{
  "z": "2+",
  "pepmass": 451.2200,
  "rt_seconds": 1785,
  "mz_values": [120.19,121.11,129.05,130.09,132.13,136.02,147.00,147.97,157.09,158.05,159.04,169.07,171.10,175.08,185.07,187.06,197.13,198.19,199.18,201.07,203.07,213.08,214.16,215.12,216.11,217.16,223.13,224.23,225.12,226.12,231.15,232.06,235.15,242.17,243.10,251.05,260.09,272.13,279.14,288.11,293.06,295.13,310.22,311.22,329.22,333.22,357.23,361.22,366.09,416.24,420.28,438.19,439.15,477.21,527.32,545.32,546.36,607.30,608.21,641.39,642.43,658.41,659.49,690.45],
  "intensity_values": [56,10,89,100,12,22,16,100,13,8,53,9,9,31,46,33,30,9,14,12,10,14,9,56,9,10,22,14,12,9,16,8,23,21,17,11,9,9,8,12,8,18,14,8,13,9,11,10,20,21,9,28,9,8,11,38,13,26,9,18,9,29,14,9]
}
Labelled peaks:
* 120.19 = imm(F)
* 136.02 = imm(Y)
* 147.97 = y1
* 242.17 = b2
* 295.13 = y2
* 329.22 = b3
* 607.30 = b5
* 608.21 = b5 iso1
Hits:
1) KLSYDFE: probable, 95%
Elemental formula: C42H60N8O14; Share of listed intensity explained: 20%; Bond coverage: 4 of 6; Measured neutral mass: 900.425 Da; Order not fixed by the main ion series: K1-L2, Y4-D5

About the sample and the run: Sample origin: Sus scrofa domesticus. Experimental condition: strain: Yorkshire; material: seminal plasma extracellular vesicles; extract: ultracentrifugation-isolated vesicles, urea lysis, FASP trypsin digest. The enzyme used for digestion was trypsin. The instrument was Orbitrap Fusion, and the fragmentation method was HCD. Low-resolution MS/MS; allow 0.5 m/z on fragment masses.